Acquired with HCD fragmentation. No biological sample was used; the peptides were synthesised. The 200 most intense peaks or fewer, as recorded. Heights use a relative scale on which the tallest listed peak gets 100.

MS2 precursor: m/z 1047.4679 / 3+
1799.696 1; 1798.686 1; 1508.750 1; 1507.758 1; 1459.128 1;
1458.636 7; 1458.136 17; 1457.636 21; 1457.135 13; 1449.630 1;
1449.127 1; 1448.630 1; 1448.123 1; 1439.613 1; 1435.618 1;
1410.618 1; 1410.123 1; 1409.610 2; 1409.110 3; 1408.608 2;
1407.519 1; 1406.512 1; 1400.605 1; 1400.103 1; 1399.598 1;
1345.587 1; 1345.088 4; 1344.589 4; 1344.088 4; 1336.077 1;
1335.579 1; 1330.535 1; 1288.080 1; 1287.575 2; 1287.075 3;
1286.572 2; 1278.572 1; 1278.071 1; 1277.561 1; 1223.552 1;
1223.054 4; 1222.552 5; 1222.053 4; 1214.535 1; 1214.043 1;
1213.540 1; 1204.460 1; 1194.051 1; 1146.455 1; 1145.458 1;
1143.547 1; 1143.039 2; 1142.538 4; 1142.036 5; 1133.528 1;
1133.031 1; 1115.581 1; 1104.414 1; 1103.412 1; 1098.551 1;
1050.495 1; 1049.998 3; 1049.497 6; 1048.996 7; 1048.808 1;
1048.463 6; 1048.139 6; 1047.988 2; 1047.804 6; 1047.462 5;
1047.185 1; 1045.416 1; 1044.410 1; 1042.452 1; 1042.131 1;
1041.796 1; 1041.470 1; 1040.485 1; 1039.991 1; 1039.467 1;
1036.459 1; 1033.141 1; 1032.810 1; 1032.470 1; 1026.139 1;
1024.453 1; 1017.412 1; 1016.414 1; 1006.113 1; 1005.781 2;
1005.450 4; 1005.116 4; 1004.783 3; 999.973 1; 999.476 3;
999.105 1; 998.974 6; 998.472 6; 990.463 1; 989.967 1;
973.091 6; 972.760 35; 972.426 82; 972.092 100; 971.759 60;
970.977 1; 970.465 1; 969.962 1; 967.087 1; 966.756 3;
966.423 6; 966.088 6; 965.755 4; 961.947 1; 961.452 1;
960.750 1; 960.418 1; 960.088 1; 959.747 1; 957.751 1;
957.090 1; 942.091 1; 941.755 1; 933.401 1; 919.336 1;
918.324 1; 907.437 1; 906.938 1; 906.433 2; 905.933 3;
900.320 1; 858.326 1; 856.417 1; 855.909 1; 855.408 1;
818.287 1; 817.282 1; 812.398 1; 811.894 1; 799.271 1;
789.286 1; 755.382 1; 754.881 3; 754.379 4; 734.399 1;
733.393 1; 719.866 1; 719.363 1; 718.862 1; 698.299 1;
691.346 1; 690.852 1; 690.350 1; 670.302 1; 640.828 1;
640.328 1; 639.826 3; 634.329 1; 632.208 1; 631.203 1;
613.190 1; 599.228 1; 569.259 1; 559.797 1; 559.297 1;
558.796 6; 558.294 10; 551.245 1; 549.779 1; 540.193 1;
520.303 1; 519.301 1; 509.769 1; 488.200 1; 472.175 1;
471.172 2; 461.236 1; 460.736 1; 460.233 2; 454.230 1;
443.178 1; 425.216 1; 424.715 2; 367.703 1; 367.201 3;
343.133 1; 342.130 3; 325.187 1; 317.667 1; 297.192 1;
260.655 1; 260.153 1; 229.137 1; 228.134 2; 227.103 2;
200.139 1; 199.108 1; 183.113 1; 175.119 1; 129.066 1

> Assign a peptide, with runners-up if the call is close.
AGVPEDEC[Carbamidomethyl]WTGQTSDAGTYPVADVDTSRR
Match confidence: confident, 99%

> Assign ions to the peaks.
mz,ion
175.119,y1
519.301,y4
260.153,y4²⁺
634.329,y5
317.667,y5²⁺
733.393,y6
367.201,y6²⁺
424.715,y7²⁺
460.233,y8²⁺
509.769,y9²⁺
1115.581,y10
558.294,y10²⁺
639.826,y11²⁺
690.350,y12²⁺
718.862,y13²⁺
1507.758,y14
754.379,y14²⁺
811.894,y15²⁺
855.408,y16²⁺
905.933,y17²⁺
969.962,y18²⁺
998.472,y19²⁺
1142.036,y21²⁺
1222.053,y22²⁺
1286.572,y23²⁺
1344.088,y24²⁺
1408.608,y25²⁺
1457.135,y26²⁺
971.759,y26³⁺
1004.783,y27³⁺
129.066,b2
228.134,b3
325.187,b4
454.230,b5
569.259,b6
698.299,b7
858.326,b8
1044.410,b9
1145.458,b10
1330.535,b12
1098.551,y10-NH3
549.779,y10-NH3²⁺
961.452,y18-NH3²⁺
989.967,y19-NH3²⁺
1039.991,y20-H2O²⁺
1040.485,y20-NH3²⁺
1133.031,y21-H2O²⁺
1213.540,y22-NH3²⁺
1277.561,y23-H2O²⁺
1335.579,y24-NH3²⁺
1399.598,y25-H2O²⁺
1400.103,y25-NH3²⁺
1448.123,y26-H2O²⁺
1448.630,y26-NH3²⁺
551.245,b6-H2O
200.139,a3
297.192,a4
670.302,a7
1016.414,a9
1041.470,precursor-H2O³⁺
1047.462,precursor³⁺
199.108,internal PE-CO
227.103,internal PE
342.130,internal PED
471.172,internal PEDE
631.203,internal PEDEC[Carbamidomethyl]
817.282,internal PEDEC[Carbamidomethyl]W
229.137,b3 13C
260.655,y4²⁺ 13C
343.133,internal PED 13C
367.703,y6²⁺ 13C
425.216,y7²⁺ 13C
460.736,y8²⁺ 13C
461.236,y8²⁺ 13C2
472.175,internal PEDE 13C
520.303,y4 13C
558.796,y10²⁺ 13C
559.297,y10²⁺ 13C2
559.797,y10²⁺ 13C3
632.208,internal PEDEC[Carbamidomethyl] 13C
640.328,y11²⁺ 13C
640.828,y11²⁺ 13C2
690.852,y12²⁺ 13C
719.363,y13²⁺ 13C
719.866,y13²⁺ 13C2
734.399,y6 13C
754.881,y14²⁺ 13C
755.382,y14²⁺ 13C2
812.398,y15²⁺ 13C
818.287,internal PEDEC[Carbamidomethyl]W 13C
855.909,y16²⁺ 13C
856.417,y16²⁺ 13C2
906.433,y17²⁺ 13C
906.938,y17²⁺ 13C2
907.437,y17²⁺ 13C3
961.947,y18-NH3²⁺ 13C
970.465,y18²⁺ 13C
972.092,y26³⁺ 13C
972.426,y26³⁺ 13C2
972.760,y26³⁺ 13C3
990.463,y19-NH3²⁺ 13C
998.974,y19²⁺ 13C
999.476,y19²⁺ 13C2
999.973,y19²⁺ 13C3
1005.116,y27³⁺ 13C
1005.450,y27³⁺ 13C2
1005.781,y27³⁺ 13C3
1017.412,a9 13C
1041.796,precursor-H2O³⁺ 13C
1042.131,precursor-H2O³⁺ 13C2
1045.416,b9 13C
1047.804,precursor³⁺ 13C
1048.139,precursor³⁺ 13C2
1133.528,y21-H2O²⁺ 13C
1142.538,y21²⁺ 13C
1143.039,y21²⁺ 13C2
1143.547,y21²⁺ 13C3
1146.455,b10 13C
1214.043,y22-NH3²⁺ 13C
1214.535,y22-NH3²⁺ 13C2
1222.552,y22²⁺ 13C
1223.054,y22²⁺ 13C2
1223.552,y22²⁺ 13C3
1278.071,y23-H2O²⁺ 13C
1278.572,y23-H2O²⁺ 13C2
1287.075,y23²⁺ 13C
1287.575,y23²⁺ 13C2
1288.080,y23²⁺ 13C3
1336.077,y24-NH3²⁺ 13C
1344.589,y24²⁺ 13C
1345.088,y24²⁺ 13C2
1345.587,y24²⁺ 13C3
1400.605,y25-NH3²⁺ 13C
1409.110,y25²⁺ 13C
1409.610,y25²⁺ 13C2
1410.123,y25²⁺ 13C3
1449.127,y26-NH3²⁺ 13C
1449.630,y26-NH3²⁺ 13C2
1457.636,y26²⁺ 13C
1458.136,y26²⁺ 13C2
1458.636,y26²⁺ 13C3
1508.750,y14 13C